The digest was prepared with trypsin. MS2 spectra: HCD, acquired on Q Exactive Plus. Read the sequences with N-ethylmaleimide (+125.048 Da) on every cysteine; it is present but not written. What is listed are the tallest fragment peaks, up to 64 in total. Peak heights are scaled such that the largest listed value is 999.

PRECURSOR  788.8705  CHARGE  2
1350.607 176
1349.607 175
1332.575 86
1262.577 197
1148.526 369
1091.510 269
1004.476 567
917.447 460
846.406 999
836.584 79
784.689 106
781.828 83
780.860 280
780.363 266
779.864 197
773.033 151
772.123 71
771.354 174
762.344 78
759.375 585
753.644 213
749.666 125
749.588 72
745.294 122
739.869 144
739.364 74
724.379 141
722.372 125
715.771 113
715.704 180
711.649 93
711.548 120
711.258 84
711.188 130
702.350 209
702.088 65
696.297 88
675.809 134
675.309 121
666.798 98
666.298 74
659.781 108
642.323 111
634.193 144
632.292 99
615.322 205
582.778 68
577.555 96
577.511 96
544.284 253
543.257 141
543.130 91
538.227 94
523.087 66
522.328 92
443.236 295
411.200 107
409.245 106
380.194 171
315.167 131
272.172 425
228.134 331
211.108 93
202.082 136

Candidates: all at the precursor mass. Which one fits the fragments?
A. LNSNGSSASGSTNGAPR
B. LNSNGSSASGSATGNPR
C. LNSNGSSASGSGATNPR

The answer is B, LNSNGSSASGSATGNPR.

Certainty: 99%
Annotated peaks: internal-NS = 202.08; b2-17 = 211.11; b2 = 228.13; y2 = 272.17; b3 = 315.17; y8^2 = 380.19; b4-18 = 411.20; y4 = 443.24; y5 = 544.28; y6 = 615.32; y15-18^2 = 666.30; y15-17^2 = 666.80; y15^2 = 675.31; y15^2 iso1 = 675.81; y7 = 702.35; y8 = 759.38; prec-18^2 = 779.86; prec-17^2 = 780.36; prec-17^2 iso1 = 780.86; y9 = 846.41; y10 = 917.45; y11 = 1004.48; y12 = 1091.51; y13 = 1148.53; y14 = 1262.58; y15-17 = 1332.58; y15 = 1349.61; y15 iso1 = 1350.61